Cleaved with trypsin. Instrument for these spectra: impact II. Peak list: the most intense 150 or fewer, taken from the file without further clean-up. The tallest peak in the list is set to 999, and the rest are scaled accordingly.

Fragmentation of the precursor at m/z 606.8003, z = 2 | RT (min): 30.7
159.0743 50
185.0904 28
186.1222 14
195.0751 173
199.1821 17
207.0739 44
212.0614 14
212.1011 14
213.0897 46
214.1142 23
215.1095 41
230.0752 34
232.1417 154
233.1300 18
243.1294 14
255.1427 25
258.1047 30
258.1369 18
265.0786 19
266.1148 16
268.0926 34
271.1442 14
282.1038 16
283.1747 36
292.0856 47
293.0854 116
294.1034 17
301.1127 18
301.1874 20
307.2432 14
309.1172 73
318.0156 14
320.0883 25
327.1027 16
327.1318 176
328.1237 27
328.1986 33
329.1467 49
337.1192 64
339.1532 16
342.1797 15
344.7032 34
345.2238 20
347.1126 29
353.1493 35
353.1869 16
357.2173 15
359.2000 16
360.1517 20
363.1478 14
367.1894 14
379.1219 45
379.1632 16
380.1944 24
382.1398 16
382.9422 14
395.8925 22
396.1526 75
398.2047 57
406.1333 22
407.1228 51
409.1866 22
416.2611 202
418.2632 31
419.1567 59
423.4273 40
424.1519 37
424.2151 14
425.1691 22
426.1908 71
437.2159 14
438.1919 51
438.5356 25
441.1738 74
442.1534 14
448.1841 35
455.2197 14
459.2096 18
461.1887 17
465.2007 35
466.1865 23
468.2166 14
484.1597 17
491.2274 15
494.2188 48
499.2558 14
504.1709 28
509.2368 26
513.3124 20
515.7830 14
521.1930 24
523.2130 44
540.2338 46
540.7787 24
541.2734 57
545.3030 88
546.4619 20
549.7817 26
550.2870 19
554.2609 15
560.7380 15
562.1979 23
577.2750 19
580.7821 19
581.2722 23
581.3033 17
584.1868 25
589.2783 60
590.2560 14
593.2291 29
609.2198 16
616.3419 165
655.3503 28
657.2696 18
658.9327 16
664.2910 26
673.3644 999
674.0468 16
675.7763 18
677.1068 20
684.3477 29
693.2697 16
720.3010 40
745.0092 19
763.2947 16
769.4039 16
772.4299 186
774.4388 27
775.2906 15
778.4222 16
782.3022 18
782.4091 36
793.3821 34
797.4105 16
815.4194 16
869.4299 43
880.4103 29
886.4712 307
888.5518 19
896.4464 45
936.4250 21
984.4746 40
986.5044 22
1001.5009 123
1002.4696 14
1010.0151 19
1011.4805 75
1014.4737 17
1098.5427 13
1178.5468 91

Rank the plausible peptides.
{"PNQEAQEAVAR": "very high, 98%"}

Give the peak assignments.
[(673.36, "y6"), (416.26, "y4"), (195.08, "b2-NH3"), (1001.50, "y9"), (545.30, "y5"), (329.15, "int QEA"), (523.21, "b5-NH3"), (984.47, "y9-NH3"), (328.20, "y3-NH3"), (655.35, "y6-H2O"), (345.22, "y3"), (212.10, "b2")]

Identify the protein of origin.
Plectin (Plec, P30427), residues 1001 to 1011; it is shared, with other genes numbering 1.

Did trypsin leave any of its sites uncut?
No missed cleavages.

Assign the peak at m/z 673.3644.
The peak at m/z 673.3644 is assigned to y6, which represents the last 6 residues (QEAVAR), charge 1+.